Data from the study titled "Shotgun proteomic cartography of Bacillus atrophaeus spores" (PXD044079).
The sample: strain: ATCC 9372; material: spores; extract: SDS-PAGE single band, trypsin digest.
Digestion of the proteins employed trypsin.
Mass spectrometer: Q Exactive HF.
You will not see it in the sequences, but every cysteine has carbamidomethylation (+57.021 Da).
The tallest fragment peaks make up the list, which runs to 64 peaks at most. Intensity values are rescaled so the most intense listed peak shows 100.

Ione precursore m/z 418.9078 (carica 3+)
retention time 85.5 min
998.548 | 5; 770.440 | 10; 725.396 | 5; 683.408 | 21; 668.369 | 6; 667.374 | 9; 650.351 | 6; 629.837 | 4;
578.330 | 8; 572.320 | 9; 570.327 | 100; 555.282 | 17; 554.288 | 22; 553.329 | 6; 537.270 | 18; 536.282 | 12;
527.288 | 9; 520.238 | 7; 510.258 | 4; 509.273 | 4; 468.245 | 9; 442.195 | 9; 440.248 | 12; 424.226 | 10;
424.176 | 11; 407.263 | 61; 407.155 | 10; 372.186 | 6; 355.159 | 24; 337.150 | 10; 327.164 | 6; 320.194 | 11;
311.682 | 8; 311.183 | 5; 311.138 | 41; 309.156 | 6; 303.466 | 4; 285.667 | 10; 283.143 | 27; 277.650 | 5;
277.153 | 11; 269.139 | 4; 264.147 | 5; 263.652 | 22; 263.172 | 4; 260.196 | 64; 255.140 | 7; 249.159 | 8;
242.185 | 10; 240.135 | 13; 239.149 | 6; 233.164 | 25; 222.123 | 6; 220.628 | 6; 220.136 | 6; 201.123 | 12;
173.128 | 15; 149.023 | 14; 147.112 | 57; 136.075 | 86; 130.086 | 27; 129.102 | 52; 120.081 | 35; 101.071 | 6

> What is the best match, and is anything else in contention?
QKDLSLYFLK
Posterior probability: 99%

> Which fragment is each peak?
a1 = 101.07, b2-H2O²⁺ = 120.08, y1-H2O = 129.10, y1-NH3 = 130.09, immonium Y = 136.08, y1 = 147.11, int LS-CO = 173.13, int LS = 201.12, b2-H2O = 239.15, b2-NH3 = 240.14, y2-H2O = 242.19, y2 = 260.20, y4-NH3²⁺ = 277.15, b5-H2O²⁺ = 277.65, int YF-CO = 283.14, y4²⁺ = 285.67, int YF = 311.14, b3-NH3 = 355.16, b3 = 372.19, y3 = 407.26, b4-NH3 = 468.25, b5-H2O = 554.29, b5-NH3 = 555.28, y4 = 570.33, b6-H2O = 667.37, y5 = 683.41, y6 = 770.44, y8 = 998.55